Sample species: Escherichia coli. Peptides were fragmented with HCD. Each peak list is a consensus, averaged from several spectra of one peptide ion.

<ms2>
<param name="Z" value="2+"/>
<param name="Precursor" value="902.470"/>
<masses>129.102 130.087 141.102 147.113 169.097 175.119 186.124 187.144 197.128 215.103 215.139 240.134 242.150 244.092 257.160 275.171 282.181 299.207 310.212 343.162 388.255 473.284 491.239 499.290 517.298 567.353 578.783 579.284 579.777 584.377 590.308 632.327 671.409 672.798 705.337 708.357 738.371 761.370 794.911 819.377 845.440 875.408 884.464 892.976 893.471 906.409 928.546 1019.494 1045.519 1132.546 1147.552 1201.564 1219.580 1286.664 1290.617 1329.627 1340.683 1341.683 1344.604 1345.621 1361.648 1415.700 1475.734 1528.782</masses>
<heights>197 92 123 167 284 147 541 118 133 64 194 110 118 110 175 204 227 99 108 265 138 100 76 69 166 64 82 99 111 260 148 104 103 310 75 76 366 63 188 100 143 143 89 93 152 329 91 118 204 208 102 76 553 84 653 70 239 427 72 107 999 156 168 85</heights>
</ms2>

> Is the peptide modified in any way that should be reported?
Yes, report carboxymethylation on K4.

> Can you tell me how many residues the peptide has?
The peptide has 16 residues.

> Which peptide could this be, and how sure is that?
ITIK[Carboxymethyl]ASSGLNEDEIQK
Reliability: near certain

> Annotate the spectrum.
y1 (147.11) | y2 (275.17) | y3 (388.26) | y4 (517.30) | y5 (632.33) | y6 (761.37) | y7 (875.41) | y9 (1045.52) | y10 (1132.55) | y11 (1219.58) | y12 (1290.62) | b2 (215.14) | y1-H2O (129.10) | y1-NH3 (130.09) | y2-H2O (257.16) | y4-H2O (499.29) | y11-H2O (1201.56) | b2-H2O (197.13) | b3-H2O (310.21) | b5-H2O (567.35) | a2 (187.14) | precursor-H2O^2 (893.47)